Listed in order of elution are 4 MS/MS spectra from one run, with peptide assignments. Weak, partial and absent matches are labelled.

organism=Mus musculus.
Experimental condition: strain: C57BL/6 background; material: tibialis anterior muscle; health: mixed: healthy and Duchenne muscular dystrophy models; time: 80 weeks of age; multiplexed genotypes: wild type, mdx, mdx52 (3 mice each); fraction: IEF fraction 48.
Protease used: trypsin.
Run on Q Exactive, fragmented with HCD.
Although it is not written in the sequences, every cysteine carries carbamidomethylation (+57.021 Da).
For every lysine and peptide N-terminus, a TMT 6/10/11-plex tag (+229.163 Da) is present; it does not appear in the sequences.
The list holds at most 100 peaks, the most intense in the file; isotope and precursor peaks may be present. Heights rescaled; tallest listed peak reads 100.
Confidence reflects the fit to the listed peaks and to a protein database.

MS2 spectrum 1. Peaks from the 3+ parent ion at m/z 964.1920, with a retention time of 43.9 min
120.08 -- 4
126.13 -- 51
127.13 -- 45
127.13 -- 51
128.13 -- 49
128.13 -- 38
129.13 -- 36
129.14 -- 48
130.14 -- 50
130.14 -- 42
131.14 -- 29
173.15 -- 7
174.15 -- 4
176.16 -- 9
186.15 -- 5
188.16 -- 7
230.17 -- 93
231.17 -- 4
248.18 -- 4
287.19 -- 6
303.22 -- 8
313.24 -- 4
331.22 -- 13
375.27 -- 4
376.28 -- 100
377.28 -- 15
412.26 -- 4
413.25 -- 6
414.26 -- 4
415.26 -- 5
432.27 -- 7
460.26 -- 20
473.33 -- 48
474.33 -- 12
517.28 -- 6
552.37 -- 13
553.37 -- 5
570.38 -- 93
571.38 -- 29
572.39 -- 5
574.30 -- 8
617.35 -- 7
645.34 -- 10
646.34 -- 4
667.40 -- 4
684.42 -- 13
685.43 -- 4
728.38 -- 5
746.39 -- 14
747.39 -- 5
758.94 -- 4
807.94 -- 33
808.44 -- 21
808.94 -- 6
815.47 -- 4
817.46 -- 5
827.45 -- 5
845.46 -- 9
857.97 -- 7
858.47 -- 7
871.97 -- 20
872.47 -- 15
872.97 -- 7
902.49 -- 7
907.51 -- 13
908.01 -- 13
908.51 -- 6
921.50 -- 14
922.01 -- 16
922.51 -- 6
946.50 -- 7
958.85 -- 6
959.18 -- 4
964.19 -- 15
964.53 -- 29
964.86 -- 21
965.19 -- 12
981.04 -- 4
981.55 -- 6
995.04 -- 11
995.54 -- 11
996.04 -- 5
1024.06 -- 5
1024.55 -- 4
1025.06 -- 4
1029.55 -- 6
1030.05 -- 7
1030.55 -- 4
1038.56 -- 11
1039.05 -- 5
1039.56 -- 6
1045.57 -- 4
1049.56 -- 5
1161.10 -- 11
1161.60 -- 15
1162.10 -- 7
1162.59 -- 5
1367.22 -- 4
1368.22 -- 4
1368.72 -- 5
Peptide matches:
  TEGGATVTVKDD(-h2o)QVFSMNPPK - 45%
  TEGGATVTVKD(-h2o)DQVFSMNPPK - 45%
Fragment ions, assuming the first: 120.08 -> F immonium | 126.13 -> reporter ion | 127.13 -> reporter ion | 127.13 -> reporter ion | 128.13 -> reporter ion | 128.13 -> reporter ion | 129.13 -> reporter ion | 129.14 -> reporter ion | 130.14 -> reporter ion | 130.14 -> reporter ion | 131.14 -> reporter ion | 230.17 -> intact tag | 231.17 -> intact tag+i | 303.22 -> a1 | 331.22 -> b1 | 376.28 -> y1 | 377.28 -> y1+i | 432.27 -> a2 | 460.26 -> b2 | 473.33 -> y2 | 474.33 -> y2+i | 517.28 -> b3 | 552.37 -> y3-H2O | 553.37 -> y3-H2O+i | 570.38 -> y3 | 571.38 -> y3+i | 572.39 -> y3+2i | 574.30 -> b4 | 617.35 -> a5 | 645.34 -> b5 | 646.34 -> b5+i | 667.40 -> y4-NH3 | 684.42 -> y4 | 685.43 -> y4+i | 728.38 -> b6-H2O | 746.39 -> b6 | 747.39 -> b6+i | 807.94 -> b12^2 | 808.44 -> b12^2+i | 808.94 -> b12^2+2i | 815.47 -> y5 | 817.46 -> a7 | 827.45 -> b7-H2O | 845.46 -> b7 | 871.97 -> b13^2 | 872.47 -> b13^2+i | 872.97 -> b13^2+2i | 902.49 -> y6 | 921.50 -> b14^2 | 922.01 -> b14^2+i | 922.51 -> b14^2+2i | 946.50 -> b8 | 964.19 -> precursor^3 | 964.53 -> precursor^3+i | 964.86 -> precursor^3+2i | 965.19 -> precursor^3+3i | 995.04 -> b15^2 | 995.54 -> b15^2+i | 996.04 -> b15^2+2i | 1029.55 -> b16-H2O^2 | 1030.05 -> b16-H2O^2+i | 1030.55 -> b16-H2O^2+2i | 1038.56 -> b16^2 | 1039.05 -> b16^2+i | 1039.56 -> b16^2+2i | 1045.57 -> b9 | 1049.56 -> y7 | 1161.10 -> b18^2 | 1161.60 -> b18^2+i | 1162.10 -> b18^2+2i | 1162.59 -> b18^2+3i

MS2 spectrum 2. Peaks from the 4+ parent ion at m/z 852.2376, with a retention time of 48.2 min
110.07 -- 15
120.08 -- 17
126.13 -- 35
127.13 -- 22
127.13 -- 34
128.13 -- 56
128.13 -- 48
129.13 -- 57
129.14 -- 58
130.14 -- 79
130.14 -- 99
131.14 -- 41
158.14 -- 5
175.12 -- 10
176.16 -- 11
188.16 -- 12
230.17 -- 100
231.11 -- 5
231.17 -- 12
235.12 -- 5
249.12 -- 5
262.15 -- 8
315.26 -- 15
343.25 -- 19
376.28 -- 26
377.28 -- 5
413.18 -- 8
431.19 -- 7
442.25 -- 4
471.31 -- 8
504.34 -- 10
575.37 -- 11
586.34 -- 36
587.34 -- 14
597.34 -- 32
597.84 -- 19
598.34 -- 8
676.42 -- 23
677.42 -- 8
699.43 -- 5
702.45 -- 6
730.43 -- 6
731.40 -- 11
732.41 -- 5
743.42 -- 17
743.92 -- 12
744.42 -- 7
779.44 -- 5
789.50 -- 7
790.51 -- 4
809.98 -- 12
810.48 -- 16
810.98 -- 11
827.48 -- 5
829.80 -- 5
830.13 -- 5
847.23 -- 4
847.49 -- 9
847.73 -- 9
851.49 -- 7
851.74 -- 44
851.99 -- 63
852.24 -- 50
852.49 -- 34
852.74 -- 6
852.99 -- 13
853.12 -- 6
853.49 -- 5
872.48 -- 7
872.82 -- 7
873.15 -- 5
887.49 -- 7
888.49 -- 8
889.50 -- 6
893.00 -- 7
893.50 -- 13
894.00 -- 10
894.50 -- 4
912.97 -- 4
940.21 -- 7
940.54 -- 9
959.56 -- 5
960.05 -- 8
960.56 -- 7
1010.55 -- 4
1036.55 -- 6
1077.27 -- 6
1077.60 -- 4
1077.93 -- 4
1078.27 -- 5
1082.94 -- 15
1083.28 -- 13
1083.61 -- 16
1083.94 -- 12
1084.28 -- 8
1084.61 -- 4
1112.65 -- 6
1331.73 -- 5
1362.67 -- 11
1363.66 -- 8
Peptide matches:
  LQDLQGEKDALDSEKQQITAQK selected as M+3 - 90%
  LQDLQGEKDALDSEKQ(deam)QITAQK selected as M+2 - 5%
Bonds covered: 12 of 21
Fragment ions, assuming the first: 126.13 -> reporter ion | 127.13 -> reporter ion | 127.13 -> reporter ion | 128.13 -> reporter ion | 128.13 -> reporter ion | 129.13 -> reporter ion | 129.14 -> reporter ion | 130.14 -> reporter ion | 130.14 -> reporter ion | 131.14 -> reporter ion | 230.17 -> intact tag | 231.17 -> intact tag+i | 315.26 -> a1 | 343.25 -> b1 | 376.28 -> y1 | 377.28 -> y1+i | 471.31 -> b2 | 504.34 -> y2 | 575.37 -> y3 | 586.34 -> b3 | 587.34 -> b3+i | 676.42 -> y4 | 677.42 -> y4+i | 699.43 -> b4 | 743.42 -> b9^2 | 743.92 -> b9^2+i | 744.42 -> b9^2+2i | 789.50 -> y5 | 790.51 -> y5+i | 809.98 -> y10^2 | 810.48 -> y10^2+i | 810.98 -> y10^2+2i | 827.48 -> b5 | 847.23 -> precursor-NH3^4 | 847.49 -> precursor-NH3^4+i | 847.73 -> precursor-NH3^4+2i | 851.49 -> precursor^4 | 851.74 -> precursor^4+i | 851.99 -> precursor^4+2i | 852.24 -> precursor^4+3i | 893.00 -> b12^2 | 893.50 -> b12^2+i | 894.00 -> b12^2+2i | 894.50 -> b12^2+3i | 959.56 -> y13^2

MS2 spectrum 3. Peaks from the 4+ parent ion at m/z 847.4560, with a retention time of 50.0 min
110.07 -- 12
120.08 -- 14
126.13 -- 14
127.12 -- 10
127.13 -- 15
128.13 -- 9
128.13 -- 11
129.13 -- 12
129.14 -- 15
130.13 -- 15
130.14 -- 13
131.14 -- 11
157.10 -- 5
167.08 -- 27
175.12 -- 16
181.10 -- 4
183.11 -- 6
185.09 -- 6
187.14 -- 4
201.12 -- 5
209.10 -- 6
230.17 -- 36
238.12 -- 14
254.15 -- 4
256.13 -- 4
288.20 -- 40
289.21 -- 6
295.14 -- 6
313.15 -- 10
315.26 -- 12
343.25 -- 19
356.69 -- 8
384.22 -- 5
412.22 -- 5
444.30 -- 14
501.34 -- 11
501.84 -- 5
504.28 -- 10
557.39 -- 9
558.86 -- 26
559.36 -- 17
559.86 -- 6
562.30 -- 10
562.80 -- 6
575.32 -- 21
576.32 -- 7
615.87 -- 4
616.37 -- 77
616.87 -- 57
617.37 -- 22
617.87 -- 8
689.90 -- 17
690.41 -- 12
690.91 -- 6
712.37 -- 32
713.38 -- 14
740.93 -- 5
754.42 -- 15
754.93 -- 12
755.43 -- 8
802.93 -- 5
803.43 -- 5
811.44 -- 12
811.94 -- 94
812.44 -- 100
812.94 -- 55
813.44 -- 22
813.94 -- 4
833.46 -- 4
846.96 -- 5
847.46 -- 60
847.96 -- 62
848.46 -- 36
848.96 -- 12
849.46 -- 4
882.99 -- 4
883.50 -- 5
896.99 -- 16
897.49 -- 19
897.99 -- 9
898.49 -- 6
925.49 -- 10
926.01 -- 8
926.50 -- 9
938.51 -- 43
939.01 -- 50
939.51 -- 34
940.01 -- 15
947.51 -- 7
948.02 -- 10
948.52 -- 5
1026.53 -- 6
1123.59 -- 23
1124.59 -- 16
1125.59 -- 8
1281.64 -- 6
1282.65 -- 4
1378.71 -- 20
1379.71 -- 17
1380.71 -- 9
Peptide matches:
  ITISKN(deam)DFEDAVTIPSAPTNVHASEIR selected as M+2 - 90%
Bonds covered: 21 of 26
Fragment ions: 110.07 -> H immonium | 120.08 -> F immonium | 126.13 -> reporter ion | 127.12 -> reporter ion | 127.13 -> reporter ion | 128.13 -> reporter ion | 128.13 -> reporter ion | 129.13 -> reporter ion | 129.14 -> reporter ion | 130.13 -> reporter ion | 130.14 -> reporter ion | 131.14 -> reporter ion | 157.10 -> int PS-CO | 167.08 -> int PS-H2O | 175.12 -> y1 | 183.11 -> int IS-H2O | 185.09 -> int PS | 201.12 -> int IS | 209.10 -> int HA | 230.17 -> intact tag | 238.12 -> int PSA-H2O | 256.13 -> int PSA | 288.20 -> y2 | 289.21 -> y2+i | 295.14 -> int PTN-H2O | 313.15 -> int PTN | 315.26 -> a1 | 343.25 -> b1 | 356.69 -> y6^2 | 412.22 -> int PTNV | 444.30 -> b2 | 501.34 -> b5^2 | 501.84 -> b5^2+i | 504.28 -> y4 | 557.39 -> b3 | 558.86 -> b6^2 | 559.36 -> b6^2+i | 559.86 -> b6^2+2i | 562.30 -> y10^2 | 562.80 -> y10^2+i | 575.32 -> y5 | 576.32 -> y5+i | 616.37 -> b7^2 | 616.87 -> b7^2+i | 617.37 -> b7^2+2i | 617.87 -> b7^2+3i | 689.90 -> b8^2 | 690.41 -> b8^2+i | 690.91 -> b8^2+2i | 712.37 -> y6 | 713.38 -> y6+i | 754.42 -> b9^2 | 754.93 -> b9^2+i | 755.43 -> b9^2+2i | 802.93 -> b10-H2O^2 | 803.43 -> b10-H2O^2+i | 811.44 -> y7 | 811.94 -> b10^2 | 812.44 -> b10^2+i | 812.94 -> b10^2+2i | 813.44 -> b10^2+3i | 896.99 -> b12^2 | 897.49 -> b12^2+i | 897.99 -> b12^2+2i | 898.49 -> b12^2+3i | 925.49 -> y8 | 926.50 -> y8+i | 938.51 -> b13-H2O^2 | 939.01 -> b13-H2O^2+i | 939.51 -> b13-H2O^2+2i | 940.01 -> b13-H2O^2+3i | 947.51 -> b13^2 | 948.02 -> b13^2+i | 948.52 -> b13^2+2i | 1026.53 -> y9 | 1123.59 -> y10 | 1124.59 -> y10+i | 1125.59 -> y10+2i | 1378.71 -> y13 | 1379.71 -> y13+i | 1380.71 -> y13+2i

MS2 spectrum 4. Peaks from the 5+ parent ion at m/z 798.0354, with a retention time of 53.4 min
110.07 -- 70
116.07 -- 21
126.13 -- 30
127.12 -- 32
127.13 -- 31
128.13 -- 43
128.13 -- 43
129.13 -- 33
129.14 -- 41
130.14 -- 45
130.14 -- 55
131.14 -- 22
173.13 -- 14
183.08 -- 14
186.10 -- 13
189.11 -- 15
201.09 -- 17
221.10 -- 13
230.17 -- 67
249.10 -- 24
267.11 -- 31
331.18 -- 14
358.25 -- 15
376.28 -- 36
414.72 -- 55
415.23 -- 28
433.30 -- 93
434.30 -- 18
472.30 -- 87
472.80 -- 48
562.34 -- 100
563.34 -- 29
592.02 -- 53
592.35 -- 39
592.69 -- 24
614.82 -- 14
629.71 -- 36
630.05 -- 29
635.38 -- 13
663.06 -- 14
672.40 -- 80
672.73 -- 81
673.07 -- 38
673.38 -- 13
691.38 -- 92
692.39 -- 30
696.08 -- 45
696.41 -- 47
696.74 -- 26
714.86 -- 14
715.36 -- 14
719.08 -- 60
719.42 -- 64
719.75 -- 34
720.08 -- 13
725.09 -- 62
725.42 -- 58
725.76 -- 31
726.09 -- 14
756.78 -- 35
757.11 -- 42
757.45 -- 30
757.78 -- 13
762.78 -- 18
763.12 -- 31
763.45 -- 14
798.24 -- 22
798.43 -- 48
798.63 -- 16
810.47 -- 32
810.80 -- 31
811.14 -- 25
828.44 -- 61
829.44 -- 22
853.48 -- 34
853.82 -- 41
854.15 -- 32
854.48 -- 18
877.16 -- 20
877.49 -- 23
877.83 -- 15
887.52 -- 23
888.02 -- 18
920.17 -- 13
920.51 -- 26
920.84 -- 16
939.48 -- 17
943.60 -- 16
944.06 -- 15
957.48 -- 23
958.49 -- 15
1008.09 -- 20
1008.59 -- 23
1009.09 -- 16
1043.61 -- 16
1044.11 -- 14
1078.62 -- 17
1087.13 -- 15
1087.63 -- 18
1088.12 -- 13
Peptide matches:
  KQIDQEKSELQASLE(me)EAEASLEHEEGK - 50%
  KQIDQEKSELQASLEE(me)AEASLEHEEGK - 30%
  KQIDQEKSELQASLEEAE(me)ASLEHEEGK - 10%
Fragment ions, assuming the first: 110.07 -> H immonium | 126.13 -> reporter ion | 127.12 -> reporter ion | 127.13 -> reporter ion | 128.13 -> reporter ion | 128.13 -> reporter ion | 129.13 -> reporter ion | 129.14 -> reporter ion | 130.14 -> reporter ion | 130.14 -> reporter ion | 131.14 -> reporter ion | 183.08 -> int EA-H2O | 201.09 -> int EA | 230.17 -> intact tag | 249.10 -> int EH-H2O | 267.11 -> int EH | 358.25 -> b2^2 | 376.28 -> y1 | 414.72 -> y5^2 | 415.23 -> y5^2+i | 433.30 -> y2 | 434.30 -> y2+i | 472.30 -> b4^2 | 472.80 -> b4^2+i | 562.34 -> y3 | 563.34 -> y3+i | 592.02 -> b9^3 | 592.35 -> b9^3+i | 592.69 -> b9^3+2i | 614.82 -> y9^2 | 629.71 -> b10^3 | 630.05 -> b10^3+i | 672.40 -> b11^3 | 672.73 -> b11^3+i | 673.07 -> b11^3+2i | 673.38 -> y4-H2O | 691.38 -> y4 | 692.39 -> y4+i | 696.08 -> b12^3 | 696.41 -> b12^3+i | 696.74 -> b12^3+2i | 714.86 -> y11^2 | 715.36 -> y11^2+i | 725.09 -> b13^3 | 725.42 -> b13^3+i | 725.76 -> b13^3+2i | 726.09 -> b13^3+3i | 762.78 -> b14^3 | 763.12 -> b14^3+i | 763.45 -> b14^3+2i | 810.47 -> b15^3 | 810.80 -> b15^3+i | 811.14 -> b15^3+2i | 828.44 -> y5 | 829.44 -> y5+i | 853.48 -> b16^3 | 853.82 -> b16^3+i | 854.15 -> b16^3+2i | 854.48 -> b16^3+3i | 877.16 -> b17^3 | 877.49 -> b17^3+i | 877.83 -> b17^3+2i | 887.52 -> b9^2 | 888.02 -> b9^2+i | 920.17 -> b18^3 | 920.51 -> b18^3+i | 920.84 -> b18^3+2i | 943.60 -> b4 | 944.06 -> b10^2 | 957.48 -> y6 | 958.49 -> y6+i | 1008.09 -> b11^2 | 1008.59 -> b11^2+i | 1009.09 -> b11^2+2i | 1043.61 -> b12^2 | 1044.11 -> b12^2+i | 1078.62 -> b13-NH3^2 | 1087.13 -> b13^2 | 1087.63 -> b13^2+i | 1088.12 -> b13^2+2i